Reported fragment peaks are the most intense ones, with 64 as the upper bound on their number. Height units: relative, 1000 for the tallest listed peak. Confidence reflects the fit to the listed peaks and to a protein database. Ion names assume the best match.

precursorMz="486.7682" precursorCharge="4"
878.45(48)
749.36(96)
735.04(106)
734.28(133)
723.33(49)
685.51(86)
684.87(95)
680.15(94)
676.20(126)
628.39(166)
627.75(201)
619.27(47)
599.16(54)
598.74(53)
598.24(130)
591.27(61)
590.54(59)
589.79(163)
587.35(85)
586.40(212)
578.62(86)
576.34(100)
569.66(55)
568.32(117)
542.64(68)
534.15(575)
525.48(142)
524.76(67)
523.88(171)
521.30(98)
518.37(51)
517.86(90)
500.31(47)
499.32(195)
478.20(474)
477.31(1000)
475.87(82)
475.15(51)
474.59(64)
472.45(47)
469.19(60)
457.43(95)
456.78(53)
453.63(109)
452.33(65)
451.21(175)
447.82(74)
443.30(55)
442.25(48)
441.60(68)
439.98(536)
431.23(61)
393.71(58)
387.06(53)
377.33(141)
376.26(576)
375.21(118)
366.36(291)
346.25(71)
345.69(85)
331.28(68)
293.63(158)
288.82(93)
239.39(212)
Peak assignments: 239.39 (y2^2+); 288.82 (y3^2+); 331.28 (b1); 345.69 (y4^2+); 376.26 (y1); 377.33 (y1 M+1); 439.98 (b6^2+); 443.30 (y6-H2O^2+); 477.31 (y2); 499.32 (b3); 500.31 (b3 M+1); 521.30 (b7^2+); 534.15 (y7^2+); 568.32 (b4-H2O); 576.34 (y3); 586.40 (b4); 587.35 (b4 M+1); 598.24 (y8^2+); 627.75 (b9^2+); 680.15 (y9^2+); 684.87 (b10^2+); 723.33 (y10^2+); 734.28 (b11^2+); 749.36 (b5); 878.45 (b6)
Peptide: (+229.16)-TPASYEYNVNVTK(+229.16) 99%
Chemical formula: C82[13C]8H140N18[15N]2O27
Monoisotopic mass: 1943.0406 Da
Error: +1.6 ppm
Bonds covered: 10 of 12
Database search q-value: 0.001
Protein: fructose-bisphosphate aldolase (cbbA, B1X5P7)
Measured neutral mass: 1943.044 Da

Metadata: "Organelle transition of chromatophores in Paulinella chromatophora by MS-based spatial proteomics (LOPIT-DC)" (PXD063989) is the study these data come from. Sample: Paulinella chromatophora. Experimental condition: material: cells; channels: 10 differential centrifugation fractions plus whole cell lysate. The peptides result from digestion with trypsin. MS instrument: Orbitrap Fusion Lumos | fragmentation: CID. Fragment tolerance: 0.5 m/z.